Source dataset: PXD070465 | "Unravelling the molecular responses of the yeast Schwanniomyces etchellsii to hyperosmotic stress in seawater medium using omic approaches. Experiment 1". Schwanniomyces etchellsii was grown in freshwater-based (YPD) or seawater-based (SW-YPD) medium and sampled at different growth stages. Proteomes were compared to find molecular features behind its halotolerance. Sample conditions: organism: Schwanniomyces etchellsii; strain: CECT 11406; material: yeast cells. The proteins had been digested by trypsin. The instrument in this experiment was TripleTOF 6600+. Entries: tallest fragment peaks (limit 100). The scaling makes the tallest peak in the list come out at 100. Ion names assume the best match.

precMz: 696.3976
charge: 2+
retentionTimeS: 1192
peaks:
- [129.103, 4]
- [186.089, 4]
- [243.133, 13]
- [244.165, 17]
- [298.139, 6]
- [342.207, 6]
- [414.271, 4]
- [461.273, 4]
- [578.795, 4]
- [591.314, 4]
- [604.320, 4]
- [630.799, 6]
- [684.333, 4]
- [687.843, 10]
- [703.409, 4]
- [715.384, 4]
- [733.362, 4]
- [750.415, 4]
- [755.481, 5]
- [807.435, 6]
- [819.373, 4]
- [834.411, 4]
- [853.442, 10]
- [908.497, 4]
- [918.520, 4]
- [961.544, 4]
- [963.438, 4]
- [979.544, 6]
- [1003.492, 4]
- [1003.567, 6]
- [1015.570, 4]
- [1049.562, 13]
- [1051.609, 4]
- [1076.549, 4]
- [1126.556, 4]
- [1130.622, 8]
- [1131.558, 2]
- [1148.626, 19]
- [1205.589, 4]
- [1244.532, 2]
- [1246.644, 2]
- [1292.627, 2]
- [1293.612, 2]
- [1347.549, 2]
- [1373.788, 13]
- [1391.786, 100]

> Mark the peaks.
y2 +PK (244.165), y4 +AV (414.271), y9 (979.544), b2 +EL (243.133), b3 +V (342.207), b7 (750.415), b10 +VEA (1049.562), b11 +V (1148.626), y1-H2O (129.103), y9-H2O (961.544), b11-H2O (1130.622), prec (1391.786)

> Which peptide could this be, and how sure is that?
* ELVASHLVEAVPK: 99%

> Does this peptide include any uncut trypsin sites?
The peptide contains none.

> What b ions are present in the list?
b2, b3, b7, b10 and b11.

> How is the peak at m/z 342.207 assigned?
m/z 342.207 represents b3, namely the first 3 residues (ELV), charge 1+.

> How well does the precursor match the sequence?
Referenced to the computed m/z of 696.3983, the error is -1.0 ppm.